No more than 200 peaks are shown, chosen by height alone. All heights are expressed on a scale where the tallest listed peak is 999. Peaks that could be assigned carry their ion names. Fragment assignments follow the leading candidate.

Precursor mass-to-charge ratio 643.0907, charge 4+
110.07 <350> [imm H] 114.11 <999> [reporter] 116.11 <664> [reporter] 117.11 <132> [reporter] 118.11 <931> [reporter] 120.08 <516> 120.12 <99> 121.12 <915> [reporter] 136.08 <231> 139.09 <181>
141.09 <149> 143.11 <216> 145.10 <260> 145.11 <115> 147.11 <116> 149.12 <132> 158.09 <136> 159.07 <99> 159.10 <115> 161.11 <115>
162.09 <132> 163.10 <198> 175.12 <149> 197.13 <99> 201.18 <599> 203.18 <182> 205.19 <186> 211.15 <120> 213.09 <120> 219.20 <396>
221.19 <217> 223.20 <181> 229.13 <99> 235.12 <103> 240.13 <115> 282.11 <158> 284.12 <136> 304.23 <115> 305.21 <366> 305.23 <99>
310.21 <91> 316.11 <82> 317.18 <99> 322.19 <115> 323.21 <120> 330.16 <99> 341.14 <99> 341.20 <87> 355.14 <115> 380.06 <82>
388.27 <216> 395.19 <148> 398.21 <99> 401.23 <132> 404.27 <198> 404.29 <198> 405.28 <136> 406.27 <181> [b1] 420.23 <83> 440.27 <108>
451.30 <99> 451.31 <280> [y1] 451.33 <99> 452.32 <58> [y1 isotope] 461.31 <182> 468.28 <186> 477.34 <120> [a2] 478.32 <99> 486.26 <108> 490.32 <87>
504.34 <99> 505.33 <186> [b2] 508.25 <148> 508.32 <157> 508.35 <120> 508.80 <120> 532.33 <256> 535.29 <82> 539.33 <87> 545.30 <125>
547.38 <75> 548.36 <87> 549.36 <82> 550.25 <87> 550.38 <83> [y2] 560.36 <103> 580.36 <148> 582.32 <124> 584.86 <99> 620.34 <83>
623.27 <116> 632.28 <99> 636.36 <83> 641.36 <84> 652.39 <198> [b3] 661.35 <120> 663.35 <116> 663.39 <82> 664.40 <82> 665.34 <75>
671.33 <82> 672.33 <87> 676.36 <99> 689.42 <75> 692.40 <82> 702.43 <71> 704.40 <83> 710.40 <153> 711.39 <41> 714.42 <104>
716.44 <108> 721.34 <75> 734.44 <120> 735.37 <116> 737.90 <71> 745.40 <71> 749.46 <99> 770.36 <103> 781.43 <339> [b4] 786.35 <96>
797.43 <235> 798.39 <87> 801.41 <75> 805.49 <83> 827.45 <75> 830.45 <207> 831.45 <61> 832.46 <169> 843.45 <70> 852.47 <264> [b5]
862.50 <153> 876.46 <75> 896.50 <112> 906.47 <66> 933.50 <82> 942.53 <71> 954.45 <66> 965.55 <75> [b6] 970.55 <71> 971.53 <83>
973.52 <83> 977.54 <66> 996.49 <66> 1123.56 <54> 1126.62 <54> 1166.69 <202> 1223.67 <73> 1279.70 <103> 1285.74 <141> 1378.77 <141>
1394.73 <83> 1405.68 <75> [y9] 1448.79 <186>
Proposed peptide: (itraq8)-TVFEALQAPAC(cam)HENM(ox)VK(itraq8)
Certainty: probable
PTMs: an iTRAQ 8-plex tag on the N-terminus, carbamidomethylation on C11, oxidation on M15 and an iTRAQ 8-plex tag on K17
Calculated monoisotopic mass: 2568.3290 Da
Intensity explained: 25%
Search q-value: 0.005
From protein: AP-2 complex subunit alpha (AP2A1, A0ABI7ZEH1)
Taxon: Felis catus

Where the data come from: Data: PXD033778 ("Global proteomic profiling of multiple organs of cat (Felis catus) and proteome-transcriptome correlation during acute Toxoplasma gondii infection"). Sample organism: Felis catus. Experimental condition: time: 7 days post-infection. Digestion protease: trypsin. Analysis was carried out on TripleTOF 5600.